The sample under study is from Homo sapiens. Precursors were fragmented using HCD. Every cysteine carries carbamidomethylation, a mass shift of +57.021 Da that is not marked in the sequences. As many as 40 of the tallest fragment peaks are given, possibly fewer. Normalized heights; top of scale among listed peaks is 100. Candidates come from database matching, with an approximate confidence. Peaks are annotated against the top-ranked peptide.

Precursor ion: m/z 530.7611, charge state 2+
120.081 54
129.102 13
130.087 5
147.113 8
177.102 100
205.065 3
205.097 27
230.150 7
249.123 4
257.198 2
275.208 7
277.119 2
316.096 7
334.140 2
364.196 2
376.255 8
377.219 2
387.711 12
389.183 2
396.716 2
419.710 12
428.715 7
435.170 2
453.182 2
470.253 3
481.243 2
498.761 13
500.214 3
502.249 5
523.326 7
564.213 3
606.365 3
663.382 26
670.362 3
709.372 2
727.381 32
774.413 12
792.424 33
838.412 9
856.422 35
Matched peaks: y(1) +K (147.113), y(2) +K (275.208), y(3) +T (376.255), y(4) +F (523.326), y(5) +M(+15.99) (670.362), y(6) +G (727.381), y(6)++ (364.196), y(7) +E (856.422), y(7)++ (428.715), y(8)++ +F (502.249), b(2) +GF (205.097), b(3) +E (334.140), y(1)-H2O (129.102), y(1)-NH3 (130.087), y(2)-H2O (257.198), y(5)-CH4SO (606.365), y(6)-CH4SO (663.382), y(6)-H2O (709.372), y(7)-CH4SO (792.424), y(7)-H2O (838.412), y(7)-CH4SO++ (396.716), y(7)-H2O++ (419.710), y(8)-CH4SO++ (470.253), a(2) (177.102), precursor-CH4SO++ (498.761), internal-GM(+15.99) (205.065), internal-TK (230.150), internal-FT (249.123), internal-FE (277.119), internal-FTK (377.219), internal-GM(+15.99)FT (453.182), immonium F (120.081)
Interpretation: GFEGM(+15.99)FTKK (confidence 99%)
Molecular formula: C48H73N11O14S | Error: +1.6 ppm | Matched intensity: 91% | Source protein: E3 SUMO-protein ligase RanBP2 (RANBP2, P49792) | Taxon: Homo sapiens | Measured neutral mass: 1059.508 Da